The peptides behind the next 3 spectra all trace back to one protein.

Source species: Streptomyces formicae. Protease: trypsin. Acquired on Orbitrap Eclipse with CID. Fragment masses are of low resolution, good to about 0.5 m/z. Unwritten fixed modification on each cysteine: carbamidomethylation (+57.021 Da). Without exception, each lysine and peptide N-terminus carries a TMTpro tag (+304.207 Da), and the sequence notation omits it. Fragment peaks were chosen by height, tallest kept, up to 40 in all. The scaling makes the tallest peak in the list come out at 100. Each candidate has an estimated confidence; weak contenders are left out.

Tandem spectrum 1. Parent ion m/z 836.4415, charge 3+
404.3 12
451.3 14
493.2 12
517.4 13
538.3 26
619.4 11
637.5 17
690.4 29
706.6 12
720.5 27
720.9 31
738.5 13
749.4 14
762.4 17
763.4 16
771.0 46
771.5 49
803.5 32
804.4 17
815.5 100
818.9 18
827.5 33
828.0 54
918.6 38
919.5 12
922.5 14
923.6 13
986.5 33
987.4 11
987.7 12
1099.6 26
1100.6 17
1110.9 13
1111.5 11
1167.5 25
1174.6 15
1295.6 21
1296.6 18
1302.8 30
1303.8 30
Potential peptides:
* EANALDFDDLIM(ox)TTVHLLR (firm)
Fragment matches: {"538.3": "y4", "619.4": "y5-H2O or b3", "637.5": "y5", "690.4": "b4", "720.5": "y6-H2O", "738.5": "y6", "803.5": "b5", "804.4": "b5 M+1", "918.6": "b6", "919.5": "b6 M+1", "986.5": "y8", "987.4": "y8 M+1", "1099.6": "y9", "1100.6": "y9 M+1", "1110.9": "b17++", "1167.5": "b18++", "1295.6": "b9", "1296.6": "b9 M+1"}

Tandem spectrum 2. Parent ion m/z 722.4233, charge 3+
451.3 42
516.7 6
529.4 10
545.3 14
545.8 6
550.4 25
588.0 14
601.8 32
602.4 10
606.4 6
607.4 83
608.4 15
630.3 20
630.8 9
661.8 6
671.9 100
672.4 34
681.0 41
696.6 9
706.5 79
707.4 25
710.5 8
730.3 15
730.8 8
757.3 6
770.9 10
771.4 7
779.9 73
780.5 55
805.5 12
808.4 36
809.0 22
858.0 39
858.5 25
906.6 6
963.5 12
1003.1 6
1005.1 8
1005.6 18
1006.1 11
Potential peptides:
* VTHDQFGLGTVVGVK (firm)
Fragment matches: {"451.3": "y1", "516.7": "b6++", "545.3": "b7++", "550.4": "y2", "588.0": "y14+++", "601.8": "b8++", "607.4": "y3", "608.4": "y3 M+1", "630.3": "b9++", "671.9": "b10-H2O++", "681.0": "b10++", "706.5": "y4", "707.4": "y4 M+1", "730.3": "b11++", "757.3": "b4", "770.9": "b12-H2O++", "779.9": "b12++", "805.5": "y5", "808.4": "b13++", "858.0": "b14++", "906.6": "y6", "963.5": "y7"}

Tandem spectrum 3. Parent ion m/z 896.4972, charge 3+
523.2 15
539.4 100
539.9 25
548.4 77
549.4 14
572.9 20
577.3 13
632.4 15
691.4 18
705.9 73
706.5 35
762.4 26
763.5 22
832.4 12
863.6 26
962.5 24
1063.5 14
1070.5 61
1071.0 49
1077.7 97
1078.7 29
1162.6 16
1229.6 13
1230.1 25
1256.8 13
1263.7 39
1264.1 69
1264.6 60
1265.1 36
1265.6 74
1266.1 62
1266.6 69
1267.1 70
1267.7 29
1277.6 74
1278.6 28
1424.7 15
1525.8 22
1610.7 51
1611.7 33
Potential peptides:
* GSGANAEATVDFGEPKPK (firm)
Fragment matches: {"523.2": "b9-H2O++", "539.4": "y4++", "548.4": "y2", "549.4": "y2 M+1", "572.9": "b10-H2O++", "577.3": "b4", "632.4": "y6++", "691.4": "b5", "705.9": "y7++", "762.4": "b6", "863.6": "y10++", "962.5": "b8", "1063.5": "b9", "1070.5": "b16++", "1077.7": "y4", "1078.7": "y4 M+1", "1162.6": "b10", "1263.7": "y6", "1277.6": "b11", "1278.6": "b11 M+1", "1424.7": "b12", "1525.8": "y8", "1610.7": "b14", "1611.7": "b14 M+1"}

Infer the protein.
DNA 3'-5' helicase (KY5_4888, A0A291QEG4).

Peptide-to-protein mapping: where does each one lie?
EANALDFDDLIMTTVHLLR (246-264), VTHDQFGLGTVVGVK (810-824), GSGANAEATVDFGEPKPK (825-842).

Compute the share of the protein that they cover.
They cover 6% of the protein, 52 of its 854 residues.